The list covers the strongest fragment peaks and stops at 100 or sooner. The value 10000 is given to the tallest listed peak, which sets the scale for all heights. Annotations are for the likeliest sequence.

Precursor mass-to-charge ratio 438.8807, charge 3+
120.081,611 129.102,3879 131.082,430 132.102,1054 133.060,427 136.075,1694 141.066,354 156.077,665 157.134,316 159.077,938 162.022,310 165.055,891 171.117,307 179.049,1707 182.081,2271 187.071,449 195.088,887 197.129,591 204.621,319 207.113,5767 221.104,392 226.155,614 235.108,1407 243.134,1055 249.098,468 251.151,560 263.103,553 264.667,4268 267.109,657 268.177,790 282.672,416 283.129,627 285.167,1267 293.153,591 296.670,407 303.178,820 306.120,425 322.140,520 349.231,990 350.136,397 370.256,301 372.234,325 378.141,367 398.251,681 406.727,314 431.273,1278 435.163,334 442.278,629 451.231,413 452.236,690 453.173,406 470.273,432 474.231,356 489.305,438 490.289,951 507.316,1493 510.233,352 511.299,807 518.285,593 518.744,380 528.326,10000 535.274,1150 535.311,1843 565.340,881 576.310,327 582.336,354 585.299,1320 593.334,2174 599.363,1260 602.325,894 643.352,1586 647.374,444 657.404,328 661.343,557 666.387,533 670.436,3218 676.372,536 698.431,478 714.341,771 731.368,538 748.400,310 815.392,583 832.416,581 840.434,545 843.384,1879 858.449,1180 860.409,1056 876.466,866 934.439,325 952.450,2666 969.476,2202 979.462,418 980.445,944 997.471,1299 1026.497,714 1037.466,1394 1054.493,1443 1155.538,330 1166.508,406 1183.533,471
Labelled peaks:
132.102	y1+ +L
602.325	b5+
731.368	b6+ +E
860.409	b7+ +E
997.471	b8+ +H
1054.493	b9+ +G
1183.533	b10+ +E
243.134	y2-H2O+
268.177	b2-NH3+
470.273	b4-NH3+
585.299	b5-NH3+
293.153	b5-NH3++
714.341	b6-NH3+
843.384	b7-NH3+
979.462	b8-H2O+
980.445	b8-NH3+
1037.466	b9-NH3+
518.744	b9-H2O++
1166.508	b10-NH3+
832.416	a7+
969.476	a8+
1026.497	a9+
1155.538	a10+
Matches: {"KRTTDEEHGEL": "secure, 99%"}
Mass error: -0.7 ppm | Protein: U3 small nucleolar RNA-associated protein 18 homolog (B0280.9, P42000) | Position in protein: 39-49

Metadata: The specimen is from Caenorhabditis elegans. Experimental condition: strain: syp-4::ha(ie29); gfp::cosa-1(meIs8); genotype: HA-tagged SYP-4, GFP-tagged COSA-1; material: meiotic nuclei from germline; time: young adult (48 hours after L1); medium: peptone-enriched nematode growth medium with E. coli OP50; treatment: bait: anti-HA antibody (SYP-4::HA); extract: anti-HA immunoprecipitation, in-gel digestion. Protein digestion was performed with chymotrypsin.